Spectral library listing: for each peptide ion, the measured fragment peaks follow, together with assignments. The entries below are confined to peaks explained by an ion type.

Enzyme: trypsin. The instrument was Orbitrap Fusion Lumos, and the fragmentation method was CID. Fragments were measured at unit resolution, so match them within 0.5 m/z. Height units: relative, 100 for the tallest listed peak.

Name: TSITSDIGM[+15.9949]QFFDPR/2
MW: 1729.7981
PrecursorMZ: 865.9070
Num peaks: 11
272.15 49 y2
534.24 24 y4
681.32 31 y5
809.24 35 y6
856.50 100 precursor-H2O++
956.52 26 y7
1013.44 42 y8
1032.47 27 b10-H2O
1344.68 47 b12
1459.60 60 b13
1460.67 42 b13 isotope
Estimated probability: 0.99

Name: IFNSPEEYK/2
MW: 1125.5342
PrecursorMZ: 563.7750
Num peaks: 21
233.14 25 a2
261.12 32 b2
310.18 8 y2
375.20 12 b3
439.24 2 y3
444.24 4 b4-H2O
462.23 5 b4
507.47 11 y8++
554.92 74 precursor-H2O++
665.36 14 y5
688.22 2 b6
752.36 24 y6
753.26 9 y6 isotope
817.29 4 b7
848.39 5 y7-H2O
866.45 100 y7
867.38 41 y7 isotope
962.40 3 b8-H2O
980.35 4 b8
1013.45 9 y8
1014.31 5 y8 isotope
Estimated probability: 0.98

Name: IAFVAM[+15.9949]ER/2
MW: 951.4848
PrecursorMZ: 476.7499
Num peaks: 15
185.12 37 b2
287.08 10 y2-NH3
332.23 22 b3
384.85 65 y6++
431.21 52 b4
451.20 11 y3
467.52 84 precursor-H2O++
522.23 80 y4
523.16 10 y4 isotope
604.23 55 y5-NH3
605.20 22 y5-NH3 isotope
621.33 31 y5
622.37 13 y5 isotope
768.46 100 y6
769.37 30 y6 isotope
Estimated probability: 0.99